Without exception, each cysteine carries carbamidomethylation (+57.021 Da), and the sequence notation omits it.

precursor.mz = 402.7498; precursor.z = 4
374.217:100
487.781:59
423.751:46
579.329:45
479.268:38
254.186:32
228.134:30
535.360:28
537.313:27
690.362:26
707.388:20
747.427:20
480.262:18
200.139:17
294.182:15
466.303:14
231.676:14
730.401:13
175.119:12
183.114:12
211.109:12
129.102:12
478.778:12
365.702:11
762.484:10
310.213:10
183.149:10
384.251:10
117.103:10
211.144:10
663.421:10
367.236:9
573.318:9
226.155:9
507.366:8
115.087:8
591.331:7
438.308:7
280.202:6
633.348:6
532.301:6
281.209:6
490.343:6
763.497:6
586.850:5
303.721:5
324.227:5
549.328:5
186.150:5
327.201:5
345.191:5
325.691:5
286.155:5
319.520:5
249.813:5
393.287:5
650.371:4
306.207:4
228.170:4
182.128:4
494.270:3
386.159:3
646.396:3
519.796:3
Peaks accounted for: 175.119 y1 +R, 549.328 y4 +FAR, 650.371 y5 +T, 325.691 y5(2+), 747.427 y6 +P, 374.217 y6(2+), 249.813 y6(3+), 423.751 y7(2+) +V, 487.781 y8(2+) +Q, 537.313 y9(2+) +V, 586.850 y10(2+) +V, 226.155 b2 +PK, 535.360 b5 +PLV, 762.484 b7 +VQ, 532.301 y4-17, 633.348 y5-17, 730.401 y6-17, 365.702 y6-17(2+), 478.778 y8-18(2+), 479.268 y8-17(2+), 507.366 a5, 183.149 internal PL-28, 200.139 internal VQ-28, 211.144 internal PL, 228.134 internal VQ, 310.213 internal PLV, 327.201 internal VVQ, 438.308 internal KPLV, 573.318 internal PTFAR
Likeliest peptide: PKPLVVQVPTFARR (near certain, 99%)
Modifications: none
Formula: C75H126N22O17
Error: +1.8 ppm
Intensity explained: 60%
Bond coverage: 9 of 13
Protein match: E3 SUMO-protein ligase CBX4 (CBX4, O00257)
Protein positions: 76-89
Taxon: Homo sapiens
Measured neutral mass: 1606.970 Da
Residues whose order the peaks leave open: P1-K2, P3-L4, F11-R13

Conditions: The specimen is from Homo sapiens. Recorded for this sample: strain: U2OS; extract: His10-SUMO-2 conjugate purification (denaturing). The peptides come from proteins digested with trypsin. Ion dissociation was performed by HCD.